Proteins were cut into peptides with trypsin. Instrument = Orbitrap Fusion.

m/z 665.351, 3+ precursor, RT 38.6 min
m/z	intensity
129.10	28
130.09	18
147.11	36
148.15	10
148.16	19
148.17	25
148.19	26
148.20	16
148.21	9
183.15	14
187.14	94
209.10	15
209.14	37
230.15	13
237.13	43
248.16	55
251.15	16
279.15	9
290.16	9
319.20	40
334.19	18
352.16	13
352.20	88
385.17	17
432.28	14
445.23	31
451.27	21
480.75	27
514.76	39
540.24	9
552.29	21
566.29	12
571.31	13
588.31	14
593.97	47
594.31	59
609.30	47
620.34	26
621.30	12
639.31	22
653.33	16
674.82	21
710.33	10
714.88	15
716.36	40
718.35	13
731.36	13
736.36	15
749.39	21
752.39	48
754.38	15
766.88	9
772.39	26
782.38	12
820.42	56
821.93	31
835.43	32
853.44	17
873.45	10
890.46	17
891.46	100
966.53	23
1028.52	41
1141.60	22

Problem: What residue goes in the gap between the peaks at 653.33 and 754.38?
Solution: Gap: 101.05 | Match: threonine (T) | Residue mass: 101.05

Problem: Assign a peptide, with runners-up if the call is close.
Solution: TIHVDSTVLHAAEGMLATK
Est. probability: 99%

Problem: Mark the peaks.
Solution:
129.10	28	y1-H2O
130.09	18	y1-NH3
147.11	36	y1
148.15	10	none
148.16	19	none
148.17	25	none
148.19	26	none
148.20	16	none
148.21	9	none
183.15	14	none
187.14	94	a2
209.10	15	internal HA
209.14	37	internal HV-CO
230.15	13	y2-H2O
237.13	43	internal HV
248.16	55	y2
251.15	16	internal IH
279.15	9	none
290.16	9	none
319.20	40	y3
334.19	18	b3-H2O
352.16	13	internal HVD
352.20	88	b3
385.17	17	none
432.28	14	y4
445.23	31	none
451.27	21	b4
480.75	27	none
514.76	39	y10^2
540.24	9	none
552.29	21	b10^2
566.29	12	b5
571.31	13	y11^2
588.31	14	none
593.97	47	y17^3
594.31	59	y17^3 iso1
609.30	47	none
620.34	26	y6
621.30	12	none
639.31	22	none
653.33	16	b6
674.82	21	none
710.33	10	none
714.88	15	y14^2
716.36	40	b14^2
718.35	13	none
731.36	13	none
736.36	15	b7-H2O
749.39	21	y7
752.39	48	none
754.38	15	b7
766.88	9	none
772.39	26	y15^2
782.38	12	none
820.42	56	y8
821.93	31	y16^2
835.43	32	b8-H2O
853.44	17	b8
873.45	10	y9-H2O
890.46	17	y17^2
891.46	100	y9
966.53	23	b9
1028.52	41	y10
1141.60	22	y11